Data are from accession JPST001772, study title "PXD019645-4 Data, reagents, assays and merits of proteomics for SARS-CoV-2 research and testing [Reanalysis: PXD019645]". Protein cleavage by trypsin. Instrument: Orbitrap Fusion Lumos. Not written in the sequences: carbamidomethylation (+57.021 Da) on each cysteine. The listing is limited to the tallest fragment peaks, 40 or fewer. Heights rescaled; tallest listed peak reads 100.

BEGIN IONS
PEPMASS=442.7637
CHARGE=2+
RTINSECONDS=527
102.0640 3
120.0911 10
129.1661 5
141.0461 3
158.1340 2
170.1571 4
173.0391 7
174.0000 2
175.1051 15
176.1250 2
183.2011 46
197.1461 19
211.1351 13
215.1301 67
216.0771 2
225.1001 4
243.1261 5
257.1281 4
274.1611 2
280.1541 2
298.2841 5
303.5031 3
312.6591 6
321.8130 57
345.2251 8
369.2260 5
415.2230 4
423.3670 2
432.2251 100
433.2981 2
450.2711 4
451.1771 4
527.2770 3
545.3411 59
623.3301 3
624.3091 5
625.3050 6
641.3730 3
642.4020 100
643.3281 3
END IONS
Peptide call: ELPLSAVR
P(correct): 90%
Other candidates: n/a
PTMs: none; Monoisotopic mass: 883.5127 Da; Mass error: +0.1 ppm; Share of listed intensity explained: 30%; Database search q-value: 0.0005; Precursor neutral mass: 883.513 Da
Peak annotations: 243.13 is b2; 345.23 is y3; 369.23 is y7-H2O++; 415.22 is y4-NH3; 545.34 is y5; 642.40 is y6